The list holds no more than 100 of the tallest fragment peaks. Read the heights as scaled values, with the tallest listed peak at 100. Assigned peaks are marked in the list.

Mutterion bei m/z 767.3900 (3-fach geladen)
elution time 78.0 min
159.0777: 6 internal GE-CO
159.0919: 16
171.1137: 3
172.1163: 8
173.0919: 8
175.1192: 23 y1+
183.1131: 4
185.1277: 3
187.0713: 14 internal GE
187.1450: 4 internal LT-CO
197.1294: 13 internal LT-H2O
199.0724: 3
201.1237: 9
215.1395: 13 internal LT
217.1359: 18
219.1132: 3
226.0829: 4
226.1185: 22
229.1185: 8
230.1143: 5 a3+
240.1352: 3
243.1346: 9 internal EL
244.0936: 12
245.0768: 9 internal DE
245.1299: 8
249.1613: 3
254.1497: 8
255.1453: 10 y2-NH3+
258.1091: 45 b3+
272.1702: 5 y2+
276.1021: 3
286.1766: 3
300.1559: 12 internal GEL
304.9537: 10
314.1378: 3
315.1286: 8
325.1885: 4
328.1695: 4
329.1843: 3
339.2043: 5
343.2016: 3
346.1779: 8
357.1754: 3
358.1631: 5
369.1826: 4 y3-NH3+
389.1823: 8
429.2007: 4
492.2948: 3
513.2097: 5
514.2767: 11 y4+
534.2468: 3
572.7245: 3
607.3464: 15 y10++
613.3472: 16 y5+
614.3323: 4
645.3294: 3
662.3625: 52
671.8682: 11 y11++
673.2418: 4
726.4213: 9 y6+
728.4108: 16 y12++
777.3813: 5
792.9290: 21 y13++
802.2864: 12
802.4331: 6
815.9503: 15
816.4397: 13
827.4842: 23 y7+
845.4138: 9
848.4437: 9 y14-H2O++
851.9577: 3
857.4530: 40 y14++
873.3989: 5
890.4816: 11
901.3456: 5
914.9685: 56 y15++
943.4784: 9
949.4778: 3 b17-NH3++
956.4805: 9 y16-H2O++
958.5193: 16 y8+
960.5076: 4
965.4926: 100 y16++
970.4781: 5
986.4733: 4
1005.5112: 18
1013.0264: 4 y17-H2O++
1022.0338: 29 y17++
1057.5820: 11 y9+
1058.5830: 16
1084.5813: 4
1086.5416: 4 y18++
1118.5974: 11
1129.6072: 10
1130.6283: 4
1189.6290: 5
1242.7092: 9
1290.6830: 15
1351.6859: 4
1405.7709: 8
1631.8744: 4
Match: AGELTDEEIERVMTIVQNPR (confidence 99%)
Modifications: none
Formula: C96H162N28O35S
Mass error: +0.2 ppm
Backbone bonds with an ion: 17 of 19
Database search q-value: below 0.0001
From protein: Small ribosomal subunit protein uS13 (DPMN_152535, A0A9D4FJ26)
Organism: Dreissena polymorpha
Order not fixed by the main ion series: A1-G2, Q17-N18
Further peaks fit a co-eluting peptide: MITALDLDPNLYR, 2+, precursor 767.90. Ions: b3+ 346.1779, b6+ 645.3294, y5+ 662.3625, y7+ 890.4816, y10+ 1189.6290

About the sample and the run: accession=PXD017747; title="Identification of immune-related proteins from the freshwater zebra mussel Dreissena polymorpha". The biological material was derived from Dreissena polymorpha. Digestion was done with trypsin. Instrument | Q Exactive HF.